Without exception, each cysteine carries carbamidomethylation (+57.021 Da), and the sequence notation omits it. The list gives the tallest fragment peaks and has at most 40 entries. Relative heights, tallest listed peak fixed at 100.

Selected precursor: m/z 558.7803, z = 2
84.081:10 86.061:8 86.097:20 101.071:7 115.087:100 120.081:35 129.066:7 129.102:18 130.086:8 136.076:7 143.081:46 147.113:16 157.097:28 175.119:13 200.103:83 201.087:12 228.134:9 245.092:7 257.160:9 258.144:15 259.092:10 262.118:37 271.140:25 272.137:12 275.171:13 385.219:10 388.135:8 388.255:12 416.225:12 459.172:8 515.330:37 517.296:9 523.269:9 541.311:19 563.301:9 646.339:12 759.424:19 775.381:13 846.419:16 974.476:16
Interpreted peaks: imm. K-NH3 (84.08), imm. L/I (86.10), imm. Q (101.07), a1 (115.09), internal GA (129.07), y1-H2O (129.10), y1-NH3 (130.09), b1 (143.08), y1 (147.11), b2 (200.10), internal AE (201.09), y2-H2O (257.16), y2-NH3 (258.14), internal EE (259.09), b3 (271.14), y2 (275.17), internal EEE (388.14), y3 (388.26), internal AEEE (459.17), y4 (517.30), y5 (646.34), y6 (775.38), y7 (846.42), y9 (974.48)
Possible sequences:
  [Carbamyl]-VGAAEEELQK	almost certain, 99%
Formula: C46H77N13O19; Calculated mass: 1115.5459 Da; Precursor mass error: +0.2 ppm; Matched intensity: 64%; Backbone bonds with an ion: 9 of 9; Organism: Homo sapiens; Stretches of unproven order: none

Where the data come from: The sample was prepared from Homo sapiens. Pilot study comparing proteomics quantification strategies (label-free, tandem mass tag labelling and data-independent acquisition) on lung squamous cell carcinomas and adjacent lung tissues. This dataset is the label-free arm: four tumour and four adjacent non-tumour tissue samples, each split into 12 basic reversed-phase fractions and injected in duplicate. Sample conditions: material: lung tissue; clinical group: lung squamous cell carcinoma tumor; method: label-free LC-MS/MS, Q Exactive, basic reversed-phase fractionation; fraction: bRPLC fraction 08. Digestion of the proteins employed trypsin. Acquired with HCD fragmentation.